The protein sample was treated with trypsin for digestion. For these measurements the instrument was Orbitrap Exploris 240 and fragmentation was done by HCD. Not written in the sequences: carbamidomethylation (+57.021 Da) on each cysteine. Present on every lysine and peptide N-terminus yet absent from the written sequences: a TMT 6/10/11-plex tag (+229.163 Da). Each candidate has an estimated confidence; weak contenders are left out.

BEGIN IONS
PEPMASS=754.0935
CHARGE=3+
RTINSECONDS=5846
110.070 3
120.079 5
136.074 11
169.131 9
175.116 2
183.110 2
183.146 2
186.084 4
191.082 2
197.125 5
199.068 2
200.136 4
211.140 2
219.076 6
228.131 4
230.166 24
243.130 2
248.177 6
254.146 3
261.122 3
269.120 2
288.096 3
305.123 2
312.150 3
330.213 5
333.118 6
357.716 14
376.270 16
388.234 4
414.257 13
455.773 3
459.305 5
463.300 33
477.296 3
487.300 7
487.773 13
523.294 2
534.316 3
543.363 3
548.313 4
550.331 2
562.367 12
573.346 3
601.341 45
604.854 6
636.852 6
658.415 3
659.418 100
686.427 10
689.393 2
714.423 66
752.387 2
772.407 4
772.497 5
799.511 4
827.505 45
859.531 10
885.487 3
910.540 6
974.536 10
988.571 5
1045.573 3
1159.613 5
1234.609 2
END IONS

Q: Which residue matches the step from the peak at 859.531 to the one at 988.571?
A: Difference 129.040, in line with glutamate (E) (residue mass 129.043).

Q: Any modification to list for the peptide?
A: Yes, oxidation on M7.

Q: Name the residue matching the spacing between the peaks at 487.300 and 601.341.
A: A gap of 114.041 fits asparagine (N), residue mass 114.043.

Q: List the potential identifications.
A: ASVNLLM[Oxidation]ANLESLPVSK - 0.99

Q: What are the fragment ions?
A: 169.131: internal PV-28 | 183.146: internal LP-28 | 186.084: internal AN | 191.082: internal M[Oxidation]A-28 | 197.125: internal PV | 200.136: internal NL-28 | 211.140: internal LP | 219.076: internal M[Oxidation]A | 228.131: internal NL | 230.166: whole tag | 243.130: internal LE | 261.122: internal LM[Oxidation] | 330.213: y(4)^2 | 333.118: internal M[Oxidation]AN | 376.270: y(1) | 388.234: b(2) | 459.305: a(3) | 463.300: y(2) | 487.300: b(3) | 562.367: y(3) | 573.346: a(4) | 601.341: b(4) | 659.418: y(4) | 686.427: a(5) | 714.423: b(5) | 772.497: y(5) | 799.511: a(6) | 827.505: b(6) | 859.531: y(6) | 910.540: b(7)-64 | 974.536: b(7) | 988.571: y(7) | 1045.573: b(8) | 1159.613: b(9)

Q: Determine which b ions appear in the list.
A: b2, b3, b4, b5, b6, b7, b8 and b9.